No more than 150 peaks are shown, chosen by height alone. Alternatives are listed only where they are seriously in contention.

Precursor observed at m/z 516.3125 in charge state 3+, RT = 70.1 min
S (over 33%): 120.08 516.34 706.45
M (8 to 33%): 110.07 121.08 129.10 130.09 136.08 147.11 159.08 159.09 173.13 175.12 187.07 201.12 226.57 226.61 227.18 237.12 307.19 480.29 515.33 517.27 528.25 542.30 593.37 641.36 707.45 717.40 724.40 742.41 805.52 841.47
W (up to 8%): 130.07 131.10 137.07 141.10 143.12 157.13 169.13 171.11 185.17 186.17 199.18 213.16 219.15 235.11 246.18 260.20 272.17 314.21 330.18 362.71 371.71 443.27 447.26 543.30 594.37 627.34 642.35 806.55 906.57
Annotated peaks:
| m/z | ion |
|---|---|
| 147.11 | y1+ +K |
| 246.18 | y2+ +V |
| 480.29 | y4+ +SF |
| 593.37 | y5+ +I |
| 706.45 | y6+ +I |
| 805.52 | y7+ +V |
| 906.57 | y8+ +T |
| 542.30 | b6+ |
| 641.36 | b7+ +V |
| 742.41 | b8+ +T |
| 371.71 | b8++ |
| 841.47 | b9+ +V |
| 129.10 | y1-H2O+ |
| 130.09 | y1-NH3+ |
| 724.40 | b8-H2O+ |
| 362.71 | b8-H2O++ |
| 143.12 | AV-CO internal |
| 159.08 | DA-CO internal |
| 171.11 | AV internal |
| 173.13 | VT-CO internal |
| 185.17 | VI-CO internal |
| 187.07 | DA internal |
| 199.18 | II-CO internal |
| 201.12 | VT internal |
| 213.16 | VI internal |
| 227.18 | II internal |
| 235.11 | SF internal |
| 314.21 | TVI internal |
| 447.26 | ISFV internal |
| 120.08 | F immonium |
| 594.37 | y5+ iso1 |
Assignment: GGKLDAVTVIISFVK 0.99
Mods: none; Calculated mass: 1545.9130 Da; Precursor error: +1.7 ppm; Explained intensity: 59%; Backbone bonds with an ion: 8 of 14; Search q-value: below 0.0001; Neutral mass: 1545.916 Da; Stretches of unproven order: G1-A6, S12-F13

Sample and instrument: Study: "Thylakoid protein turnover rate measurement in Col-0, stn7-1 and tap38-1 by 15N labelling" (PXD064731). Source species: Arabidopsis thaliana. Experimental condition: strain: Col-0; genotype: wild type; treatment: 15N metabolic labelling. Peptides were generated by digestion with trypsin. The instrument in this experiment was Orbitrap Exploris 240; ions were fragmented by HCD.